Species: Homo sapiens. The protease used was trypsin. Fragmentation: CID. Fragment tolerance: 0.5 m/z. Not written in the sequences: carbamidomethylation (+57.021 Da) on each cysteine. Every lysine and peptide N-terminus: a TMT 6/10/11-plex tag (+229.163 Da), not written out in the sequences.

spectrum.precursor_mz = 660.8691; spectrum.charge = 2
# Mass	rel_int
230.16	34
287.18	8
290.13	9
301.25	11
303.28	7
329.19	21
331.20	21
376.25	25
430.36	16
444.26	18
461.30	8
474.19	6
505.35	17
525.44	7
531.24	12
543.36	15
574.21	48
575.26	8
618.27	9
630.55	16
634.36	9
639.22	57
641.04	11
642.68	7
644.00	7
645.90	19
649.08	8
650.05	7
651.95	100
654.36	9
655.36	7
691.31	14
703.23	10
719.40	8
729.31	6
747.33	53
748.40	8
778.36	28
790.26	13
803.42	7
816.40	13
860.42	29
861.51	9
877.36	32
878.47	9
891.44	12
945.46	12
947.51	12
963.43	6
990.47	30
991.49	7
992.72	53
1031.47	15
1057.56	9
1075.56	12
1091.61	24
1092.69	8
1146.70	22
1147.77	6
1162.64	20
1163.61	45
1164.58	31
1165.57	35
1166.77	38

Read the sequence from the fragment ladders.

The precursor, m/z 660.8691 with charge state 2+, has neutral mass 1319.724 Da.

We read the y series from the C-terminus, starting from water plus a proton (19.018):
y? 461.30: +442.28 = a stretch of undetermined residues
y? 574.21: +112.91 = L/I
y? 703.23: +129.02 = E
y? 790.26: +87.03 = S
y? 877.36: +87.10 = S
y? 990.47: +113.11 = L/I
Subtract the last y ion from the whole peptide (MH+): 330.26 = T with the terminal +229.16

b series (read from the N-terminus; start 1.007, a proton):
b1 331.20: +330.19 = T with the terminal +229.16
b2 444.26: +113.06 = L/I
b3 531.24: +86.98 = S
b4 618.27: +87.03 = S
b5 747.33: +129.06 = E
b6 860.42: +113.09 = L/I
b7 947.51: +87.09 = S
b8 1075.56: +128.05 = Q
b9 1146.70: +71.14 = A
Whole peptide (MH+, less water) minus the last b ion: 156.02 = R

The peptide assignment is TLSSELSQAR, for which the calculated mass is 1319.725 Da. Telling L from I takes more than these masses.

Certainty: 99%
Annotation: 461.30 [y4] | 574.21 [y5] | 703.23 [y6] | 790.26 [y7] | 877.36 [y8] | 990.47 [y9] | 331.20 [b1] | 444.26 [b2] | 531.24 [b3] | 618.27 [b4] | 747.33 [b5] | 860.42 [b6] | 947.51 [b7] | 1075.56 [b8] | 1146.70 [b9] | 729.31 [b5-H2O] | 1057.56 [b8-H2O] | 303.28 [a1] | 719.40 [a5] | 651.95 [precursor-H2O^2+] | 575.26 [y5 iso1] | 748.40 [b5 iso1] | 861.51 [b6 iso1] | 878.47 [y8 iso1] | 991.49 [y9 iso1] | 1147.77 [b9 iso1]